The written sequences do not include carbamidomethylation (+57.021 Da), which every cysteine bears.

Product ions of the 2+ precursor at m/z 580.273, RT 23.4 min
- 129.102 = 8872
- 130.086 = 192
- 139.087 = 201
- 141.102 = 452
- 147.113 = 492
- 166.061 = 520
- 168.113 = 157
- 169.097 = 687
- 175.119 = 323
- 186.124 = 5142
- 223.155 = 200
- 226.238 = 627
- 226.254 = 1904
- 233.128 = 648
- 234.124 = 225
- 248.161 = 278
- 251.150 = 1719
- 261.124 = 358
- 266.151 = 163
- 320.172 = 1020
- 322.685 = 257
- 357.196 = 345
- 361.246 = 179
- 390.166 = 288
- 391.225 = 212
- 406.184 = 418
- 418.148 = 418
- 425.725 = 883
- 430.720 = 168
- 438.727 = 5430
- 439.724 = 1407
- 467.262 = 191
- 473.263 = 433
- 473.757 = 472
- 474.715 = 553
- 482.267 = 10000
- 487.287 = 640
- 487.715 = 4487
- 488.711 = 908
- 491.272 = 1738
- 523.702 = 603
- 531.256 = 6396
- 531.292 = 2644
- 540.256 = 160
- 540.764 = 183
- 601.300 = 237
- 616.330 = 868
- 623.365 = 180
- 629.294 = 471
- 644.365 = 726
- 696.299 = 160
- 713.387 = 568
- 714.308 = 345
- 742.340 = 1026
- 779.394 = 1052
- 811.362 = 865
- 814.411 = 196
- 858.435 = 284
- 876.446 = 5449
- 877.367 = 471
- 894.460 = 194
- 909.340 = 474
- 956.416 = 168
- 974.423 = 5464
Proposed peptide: GKPYEGS[+79.9663]ITK, probability 0.99
Modifications: phosphorylation on S7
Monoisotopic mass: 1158.5322 Da
Share of listed intensity explained: 51%
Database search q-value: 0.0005
Observed mass: 1158.531 Da
Order not shown by the fragments: G1-K2, E5-S7
Fragment annotation: y1-H2O (129.102) | y8 (974.423) | y8-H3PO4 (876.446) | y8-H3PO4++ (438.727) | b2 (186.124) | y8++ (487.715) | y7-H3PO4 (779.394) | y6-H3PO4 (616.330) | b2-NH3 (169.097) | PY-CO internal (233.128) | y5-H3PO4 (487.287) | y1 (147.113) | y7 (877.367) | PY internal (261.124) | y6 (714.308) | PYE internal (390.166) | y2 (248.161) | b8-H3PO4 (814.411) | y1-NH3 (130.086) | y3 (361.246) | y8-H2O (956.416) | b3-NH3 (266.151) | y6-H2O (696.299) | b2-H2O (168.113)

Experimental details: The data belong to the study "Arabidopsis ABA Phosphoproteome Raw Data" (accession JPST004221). Organism: Arabidopsis thaliana. Phosphopeptides enriched by HAMMOC (hydroxy acid-modified metal oxide chromatography); label-free quantification by data-dependent acquisition on a Q Exactive. Sample conditions: strain: Col-0; genotype: wild type; material: shoot; treatment: abscisic acid (ABA); dose: 50 µM; time: 90 min; extract: phosphopeptide enrichment (HAMMOC). Cleaved with trypsin. Note that the data were acquired on Q Exactive with HCD fragmentation.